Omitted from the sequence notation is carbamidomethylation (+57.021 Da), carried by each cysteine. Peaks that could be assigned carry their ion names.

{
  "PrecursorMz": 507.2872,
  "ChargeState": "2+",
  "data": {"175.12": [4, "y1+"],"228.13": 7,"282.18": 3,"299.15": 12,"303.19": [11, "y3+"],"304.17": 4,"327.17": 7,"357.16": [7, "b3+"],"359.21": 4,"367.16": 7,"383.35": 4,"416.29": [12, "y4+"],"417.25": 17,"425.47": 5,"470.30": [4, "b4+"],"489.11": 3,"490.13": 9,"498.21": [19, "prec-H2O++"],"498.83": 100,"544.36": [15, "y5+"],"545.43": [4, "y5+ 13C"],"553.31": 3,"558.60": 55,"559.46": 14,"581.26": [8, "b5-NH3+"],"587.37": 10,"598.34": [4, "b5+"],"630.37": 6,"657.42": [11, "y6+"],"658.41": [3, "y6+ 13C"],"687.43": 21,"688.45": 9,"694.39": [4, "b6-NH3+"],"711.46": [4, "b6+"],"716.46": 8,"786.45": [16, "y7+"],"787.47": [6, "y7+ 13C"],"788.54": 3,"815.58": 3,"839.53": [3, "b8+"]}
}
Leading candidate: LNELQLGAR (near certain)
Formula: C43H76N14O14
Calculated mass: 1012.5665 Da
Backbone bonds with an ion: 6 of 8
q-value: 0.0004

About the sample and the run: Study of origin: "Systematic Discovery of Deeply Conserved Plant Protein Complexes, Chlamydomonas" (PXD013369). The sample analysed here came from Chlamydomonas reinhardtii. Experimental condition: run type: fraction series; strain: UTEX 2337 (cell wall-less); material: whole cells; extract: nuclear extract (CelLytic PN kit); method: size exclusion fractionation (BioSep-SEC-s4000), Orbitrap Fusion; fraction: 34. The enzyme used for digestion was trypsin. MS2 resolution: low (0.5 m/z tolerance).